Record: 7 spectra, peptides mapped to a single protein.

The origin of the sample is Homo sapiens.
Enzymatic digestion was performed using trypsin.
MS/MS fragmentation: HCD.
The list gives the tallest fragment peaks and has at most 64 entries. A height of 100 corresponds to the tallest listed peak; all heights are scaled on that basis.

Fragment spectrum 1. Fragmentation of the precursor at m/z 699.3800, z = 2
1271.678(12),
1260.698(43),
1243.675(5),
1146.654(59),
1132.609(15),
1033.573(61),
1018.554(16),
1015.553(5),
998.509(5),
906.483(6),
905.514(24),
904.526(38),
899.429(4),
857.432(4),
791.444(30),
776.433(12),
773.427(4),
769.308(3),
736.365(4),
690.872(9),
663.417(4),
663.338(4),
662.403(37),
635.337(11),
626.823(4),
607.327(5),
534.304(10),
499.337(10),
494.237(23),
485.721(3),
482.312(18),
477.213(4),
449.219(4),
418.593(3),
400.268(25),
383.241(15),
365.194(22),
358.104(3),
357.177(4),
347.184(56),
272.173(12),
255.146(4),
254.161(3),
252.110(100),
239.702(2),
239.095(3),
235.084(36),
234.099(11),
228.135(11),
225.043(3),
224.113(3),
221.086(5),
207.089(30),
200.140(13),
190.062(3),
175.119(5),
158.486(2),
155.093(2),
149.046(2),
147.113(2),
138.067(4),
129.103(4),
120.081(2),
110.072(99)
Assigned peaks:
147.113,y1
400.268,y3
499.337,y4
662.403,y5
791.444,y6
904.526,y7
1033.573,y8
1146.654,y9
1260.698,y10
252.110,b2
365.194,b3
494.237,b4
607.327,b5
736.365,b6
899.429,b7
129.103,y1-H2O
383.241,y3-NH3
482.312,y4-NH3
773.427,y6-H2O
1015.553,y8-H2O
1243.675,y10-NH3
234.099,b2-H2O
235.084,b2-NH3
347.184,b3-H2O
477.213,b4-NH3
224.113,a2
690.872,p-NH3^2+
200.140,NI-CO internal
228.135,NI internal
254.161,PR internal
357.177,NIE internal
110.072,imm(H)
Peptide candidates:
1. HNIEIEYVPRK 0.99

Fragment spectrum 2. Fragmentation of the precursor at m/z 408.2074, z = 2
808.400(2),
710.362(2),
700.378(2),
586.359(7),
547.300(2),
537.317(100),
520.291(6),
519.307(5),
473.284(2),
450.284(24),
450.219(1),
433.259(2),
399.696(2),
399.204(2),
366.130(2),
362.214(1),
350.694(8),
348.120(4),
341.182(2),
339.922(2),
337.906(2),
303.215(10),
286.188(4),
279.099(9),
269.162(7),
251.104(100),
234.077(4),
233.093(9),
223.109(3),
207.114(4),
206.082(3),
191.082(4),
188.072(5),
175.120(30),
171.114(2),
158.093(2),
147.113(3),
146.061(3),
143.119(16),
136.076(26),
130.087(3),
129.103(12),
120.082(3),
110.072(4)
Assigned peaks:
175.120,y1
303.215,y2
450.284,y3
537.317,y4
269.162,y4^2+
700.378,y5
350.694,y5^2+
279.099,b2
366.130,b3
158.093,y1-NH3
286.188,y2-NH3
433.259,y3-NH3
519.307,y4-H2O
520.291,y4-NH3
348.120,b3-H2O
251.104,a2
399.204,p-H2O^2+
399.696,p-NH3^2+
120.082,imm(F)
136.076,imm(Y)
Peptide candidates:
1. DYSFKR 0.99

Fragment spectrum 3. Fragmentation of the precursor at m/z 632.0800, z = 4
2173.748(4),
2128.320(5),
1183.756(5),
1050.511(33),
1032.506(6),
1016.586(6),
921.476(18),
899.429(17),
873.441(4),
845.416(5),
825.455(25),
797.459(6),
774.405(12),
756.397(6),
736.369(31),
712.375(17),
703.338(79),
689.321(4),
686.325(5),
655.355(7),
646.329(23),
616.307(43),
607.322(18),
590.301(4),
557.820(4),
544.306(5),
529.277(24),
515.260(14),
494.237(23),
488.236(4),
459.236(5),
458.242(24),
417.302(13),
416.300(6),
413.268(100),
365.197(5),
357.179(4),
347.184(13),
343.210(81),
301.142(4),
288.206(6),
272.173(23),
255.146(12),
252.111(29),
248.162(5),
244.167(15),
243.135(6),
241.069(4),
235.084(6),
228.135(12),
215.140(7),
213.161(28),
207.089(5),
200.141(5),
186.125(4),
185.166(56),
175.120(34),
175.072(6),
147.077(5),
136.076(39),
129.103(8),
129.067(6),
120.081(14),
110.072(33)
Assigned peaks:
175.120,y1
272.173,y2
343.210,y3
458.242,y4
529.277,y5
616.307,y6
703.338,y7
873.441,y9
252.111,b2
365.197,b3
494.237,b4
607.322,b5
736.369,b6
899.429,b7
255.146,y2-NH3
235.084,b2-NH3
347.184,b3-H2O
590.301,b5-NH3
129.067,AG internal
147.077,SS-CO internal
175.072,SS internal
200.141,NI-CO internal
215.140,IE-CO internal
228.135,NI internal
243.135,IE internal
357.179,NIE internal
655.355,PRKSDA internal
110.072,imm(H)
136.076,imm(Y)
Peptide candidates:
1. HNIEIEYVPRKSDAGISSADAPR 0.99

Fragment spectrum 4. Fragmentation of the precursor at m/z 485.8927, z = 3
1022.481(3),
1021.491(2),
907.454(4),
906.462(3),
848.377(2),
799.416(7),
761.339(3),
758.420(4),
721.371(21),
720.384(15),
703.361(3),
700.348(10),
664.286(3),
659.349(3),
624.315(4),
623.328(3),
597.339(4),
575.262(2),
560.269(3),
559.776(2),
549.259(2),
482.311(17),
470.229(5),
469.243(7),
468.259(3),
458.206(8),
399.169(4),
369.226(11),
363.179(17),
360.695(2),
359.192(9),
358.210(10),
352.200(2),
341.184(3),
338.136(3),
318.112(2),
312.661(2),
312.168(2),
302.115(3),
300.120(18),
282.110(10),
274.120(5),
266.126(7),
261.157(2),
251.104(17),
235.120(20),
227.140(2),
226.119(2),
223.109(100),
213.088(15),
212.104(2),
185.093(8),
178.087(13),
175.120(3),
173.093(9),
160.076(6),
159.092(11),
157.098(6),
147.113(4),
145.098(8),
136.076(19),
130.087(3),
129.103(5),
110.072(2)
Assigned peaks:
147.113,y1
261.157,y2
358.210,y3
623.328,y5
312.168,y5^2+
720.384,y6
360.695,y6^2+
906.462,y7
1021.491,y8
559.776,y9^2+
251.104,b2
338.136,b3
129.103,y1-H2O
130.087,y1-NH3
341.184,y3-NH3
468.259,y4-H2O
469.243,y4-NH3
703.361,y6-NH3
223.109,a2
157.098,SP-CO internal
185.093,SP internal
212.104,PN internal
213.088,PD internal
226.119,QP internal
235.120,PH internal
266.126,HQ internal
274.120,DW-CO internal
282.110,SPD-H2O internal
300.120,SPD internal
302.115,DW internal
363.179,PHQ internal
399.169,PDW internal
549.259,WPHQ internal
761.339,PDWPHQ internal
110.072,imm(H)
136.076,imm(Y)
159.092,imm(W)
Peptide candidates:
1. SYSPDWPHQPNK 0.99

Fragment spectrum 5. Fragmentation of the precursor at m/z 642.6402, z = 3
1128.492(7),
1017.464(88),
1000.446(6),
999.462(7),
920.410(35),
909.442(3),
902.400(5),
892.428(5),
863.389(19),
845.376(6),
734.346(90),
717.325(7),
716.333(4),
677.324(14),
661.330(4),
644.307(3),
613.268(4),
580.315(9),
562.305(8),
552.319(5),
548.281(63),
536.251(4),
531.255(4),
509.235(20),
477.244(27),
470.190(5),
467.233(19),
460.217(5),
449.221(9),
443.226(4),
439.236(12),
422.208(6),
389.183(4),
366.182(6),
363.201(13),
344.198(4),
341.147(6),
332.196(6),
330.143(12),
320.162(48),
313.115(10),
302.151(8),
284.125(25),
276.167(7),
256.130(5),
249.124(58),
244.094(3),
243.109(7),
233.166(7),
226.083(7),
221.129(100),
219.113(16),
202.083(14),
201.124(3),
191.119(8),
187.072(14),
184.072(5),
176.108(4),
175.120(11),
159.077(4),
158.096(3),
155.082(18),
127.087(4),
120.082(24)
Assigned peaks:
175.120,y1
276.167,y2
363.201,y3
477.244,y4
548.281,y5
677.324,y6
734.346,y7
863.389,y8
920.410,y9
1017.464,y10
509.235,y10^2+
249.124,b2
320.162,b3
467.233,b4
580.315,b5
909.442,b8
460.217,y4-NH3
531.255,y5-NH3
716.333,y7-H2O
717.325,y7-NH3
845.376,y8-H2O
902.400,y9-H2O
999.462,y10-H2O
1000.446,y10-NH3
1128.492,y11-NH3
302.151,b3-H2O
449.221,b4-H2O
562.305,b5-H2O
892.428,b8-NH3
221.129,a2
439.236,a4
552.319,a5
127.087,PG-CO internal
155.082,PG internal
159.077,GE-CO internal
184.072,SN-H2O internal
187.072,GE internal
191.119,FA-CO internal
201.124,IS internal
202.083,SN internal
219.113,FA internal
226.083,GEG-H2O internal
243.109,NQ internal
244.094,GEG internal
284.125,PGE internal
330.143,SNQ internal
332.196,AFI internal
341.147,PGEG internal
366.182,FAF internal
443.226,ISNQ internal
470.190,PGEGE internal
120.082,imm(F)
Peptide candidates:
1. TFAFISNQPGEGEANSTR 0.99

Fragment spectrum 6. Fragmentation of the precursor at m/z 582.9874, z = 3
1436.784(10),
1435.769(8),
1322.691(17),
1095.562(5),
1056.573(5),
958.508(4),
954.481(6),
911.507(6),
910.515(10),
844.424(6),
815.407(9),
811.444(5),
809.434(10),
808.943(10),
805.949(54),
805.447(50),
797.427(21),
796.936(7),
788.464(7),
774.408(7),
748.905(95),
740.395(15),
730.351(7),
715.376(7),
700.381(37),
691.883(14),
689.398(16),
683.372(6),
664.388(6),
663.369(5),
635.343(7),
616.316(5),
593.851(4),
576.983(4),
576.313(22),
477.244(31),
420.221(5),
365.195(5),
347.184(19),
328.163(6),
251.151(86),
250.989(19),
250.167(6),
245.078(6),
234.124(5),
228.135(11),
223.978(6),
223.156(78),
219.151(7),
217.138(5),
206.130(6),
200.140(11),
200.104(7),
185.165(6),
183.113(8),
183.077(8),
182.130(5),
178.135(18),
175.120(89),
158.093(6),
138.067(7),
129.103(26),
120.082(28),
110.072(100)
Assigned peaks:
175.120,y1
700.381,y5
815.407,y6
635.343,y10^2+
691.883,y11^2+
748.905,y12^2+
805.447,y13^2+
251.151,b2
365.195,b3
158.093,y1-NH3
954.481,y7-NH3
683.372,y11-NH3^2+
740.395,y12-NH3^2+
796.936,y13-NH3^2+
347.184,b3-H2O
223.156,a2
576.983,p-H2O^3+
200.140,LN-CO internal
228.135,LN internal
110.072,imm(H)
120.082,imm(F)
805.949,y13^2+ M+1
Peptide candidates:
1. HLNINAIRDYSFKR 0.99

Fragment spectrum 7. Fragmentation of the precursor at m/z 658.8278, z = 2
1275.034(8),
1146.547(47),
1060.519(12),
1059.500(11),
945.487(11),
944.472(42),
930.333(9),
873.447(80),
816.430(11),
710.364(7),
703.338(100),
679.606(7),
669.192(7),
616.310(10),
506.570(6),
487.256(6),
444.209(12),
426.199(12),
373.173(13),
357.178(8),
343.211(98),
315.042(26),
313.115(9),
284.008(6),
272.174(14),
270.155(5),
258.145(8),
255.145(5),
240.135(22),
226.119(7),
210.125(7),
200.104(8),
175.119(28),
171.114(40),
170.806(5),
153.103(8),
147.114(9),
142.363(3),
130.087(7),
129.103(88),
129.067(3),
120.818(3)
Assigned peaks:
175.119,y1
272.174,y2
343.211,y3
616.310,y6
703.338,y7
816.430,y8
873.447,y9
944.472,y10
1059.500,y11
1146.547,y12
171.114,b1
258.145,b2
373.173,b3
444.209,b4
255.145,y2-NH3
240.135,b2-H2O
426.199,b4-H2O
129.067,AG internal
357.178,DAGI internal
Peptide candidates:
1. (ac)-KSDAGISSADAPR 0.99

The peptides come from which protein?
Leucine-rich repeat and immunoglobulin-like domain-containing nogo receptor-interacting protein 1 (LINGO1, Q96FE5).

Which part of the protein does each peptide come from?
HLNINAIRDYSFKR (224-237), DYSFKR (232-237), SYSPDWPHQPNK (516-527), TFAFISNQPGEGEANSTR (528-545), HNIEIEYVPRK (591-601), HNIEIEYVPRKSDAGISSADAPR (591-613), KSDAGISSADAPR (601-613).

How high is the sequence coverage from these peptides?
Out of 620 residues, 67; that is 11%.